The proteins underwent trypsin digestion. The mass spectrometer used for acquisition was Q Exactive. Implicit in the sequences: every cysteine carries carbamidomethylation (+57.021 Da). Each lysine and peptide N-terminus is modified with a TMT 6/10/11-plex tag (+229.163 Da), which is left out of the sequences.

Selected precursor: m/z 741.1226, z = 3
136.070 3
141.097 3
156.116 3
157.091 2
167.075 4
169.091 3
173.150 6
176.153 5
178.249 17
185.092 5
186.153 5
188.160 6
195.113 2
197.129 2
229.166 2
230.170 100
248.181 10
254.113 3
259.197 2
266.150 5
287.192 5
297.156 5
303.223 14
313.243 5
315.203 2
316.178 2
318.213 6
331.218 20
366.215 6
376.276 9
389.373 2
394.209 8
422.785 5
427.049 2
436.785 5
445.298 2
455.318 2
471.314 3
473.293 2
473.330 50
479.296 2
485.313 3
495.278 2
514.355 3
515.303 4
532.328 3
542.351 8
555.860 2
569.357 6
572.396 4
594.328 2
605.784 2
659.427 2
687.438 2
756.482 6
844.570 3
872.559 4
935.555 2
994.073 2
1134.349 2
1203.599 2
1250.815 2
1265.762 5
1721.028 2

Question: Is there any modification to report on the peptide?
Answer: None to report.

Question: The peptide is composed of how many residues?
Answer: It has 15 residues.

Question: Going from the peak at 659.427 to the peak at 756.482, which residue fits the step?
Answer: The gap comes to 97.055. The residue that fits is proline (P), residue mass 97.053.

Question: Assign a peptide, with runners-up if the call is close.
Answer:
#1 TPSKPPAQLSPSVPK, 99%

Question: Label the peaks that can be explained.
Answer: intact tag at 230.170 | internal PPA at 266.150 | internal PAQ at 297.156 | a1 at 303.223 | b1 at 331.218 | y1 at 376.276 | internal PPAQ at 394.209 | b4++ at 436.785 | y2-H2O at 455.318 | y2 at 473.330 | b5++ at 485.313 | b3 at 515.303 | internal PSK at 542.351 | b7++ at 569.357 | y3 at 572.396 | internal PPAQLS at 594.328 | y4 at 659.427 | y5 at 756.482 | a4 at 844.570 | b4 at 872.559 | b8 at 1265.762

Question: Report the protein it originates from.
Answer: DNA repair protein XRCC1 (XRCC1, P18887), residues 257 to 271.